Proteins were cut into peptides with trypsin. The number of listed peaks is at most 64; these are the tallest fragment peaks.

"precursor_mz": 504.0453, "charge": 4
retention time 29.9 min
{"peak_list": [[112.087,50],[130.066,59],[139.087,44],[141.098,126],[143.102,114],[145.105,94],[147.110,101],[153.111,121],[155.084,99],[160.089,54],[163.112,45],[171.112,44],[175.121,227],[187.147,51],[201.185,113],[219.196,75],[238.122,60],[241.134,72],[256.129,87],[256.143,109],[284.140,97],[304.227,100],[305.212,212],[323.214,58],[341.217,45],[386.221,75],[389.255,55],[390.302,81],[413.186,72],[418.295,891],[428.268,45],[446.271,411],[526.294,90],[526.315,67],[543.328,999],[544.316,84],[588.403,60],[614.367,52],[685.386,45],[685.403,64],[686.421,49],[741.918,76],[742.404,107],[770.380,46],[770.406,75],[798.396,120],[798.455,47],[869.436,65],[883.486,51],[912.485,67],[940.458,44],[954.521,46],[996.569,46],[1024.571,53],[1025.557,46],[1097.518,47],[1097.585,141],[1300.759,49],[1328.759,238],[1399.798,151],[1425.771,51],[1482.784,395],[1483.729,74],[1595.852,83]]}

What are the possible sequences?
{"(itraq8)-IIGATRPWEAAPGTIR": "99%"}

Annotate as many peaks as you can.
imm(R-NH3)	112.09
IG internal	171.11
y1	175.12
PGT internal	256.13
PW-CO internal	256.14
PW internal	284.14
intact tag	305.21
y3	389.26
a1	390.30
PWE internal	413.19
b1	418.30
y4-H2O	428.27
y4	446.27
y5-NH3	526.29
y5	543.33
b3	588.40
y6	614.37
y7	685.40
y10	1097.59
b9	1328.76
b10	1399.80
y13	1425.77
y14	1482.78
y15	1595.85

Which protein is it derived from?
Nucleoside diphosphate kinase 1 (NDKR, Q07661), residues 87 to 102 (not unique: other genes encoding it, 1).

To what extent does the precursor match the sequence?
The expected m/z is 504.0441, making the error +2.3 ppm.

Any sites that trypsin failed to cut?
No.

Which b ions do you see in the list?
b1, b3, b9 and b10.